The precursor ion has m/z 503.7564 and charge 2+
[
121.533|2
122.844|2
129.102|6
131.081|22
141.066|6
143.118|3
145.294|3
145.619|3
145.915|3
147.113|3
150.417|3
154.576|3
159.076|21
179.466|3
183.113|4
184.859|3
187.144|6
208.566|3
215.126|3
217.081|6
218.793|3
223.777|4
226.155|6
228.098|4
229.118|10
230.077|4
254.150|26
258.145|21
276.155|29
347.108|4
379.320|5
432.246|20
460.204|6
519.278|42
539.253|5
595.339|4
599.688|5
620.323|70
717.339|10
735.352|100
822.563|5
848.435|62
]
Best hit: GTLDTSGVEK - 99%
Calculated mass: 1005.4979 Da; Precursor mass error: +0.4 ppm; Matched intensity: 82%; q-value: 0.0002; Species: Candidatus Thiodictyon
Matched peaks:
mz,ion
735.35,y7
620.32,y6
848.44,y8
519.28,y5
276.16,y2
254.15,b3-H2O
131.08,a2
159.08,b2
258.15,y2-H2O
432.25,y4
229.12,int LD
717.34,y7-H2O
129.10,y1-H2O
141.07,b2-H2O
217.08,int DT
147.11,y1

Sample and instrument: The sample derives from Candidatus Thiodictyon syntrophicum str. Cad16. Proteolytic enzyme: trypsin. Fragmentation was carried out by HCD, with Q Exactive as the instrument.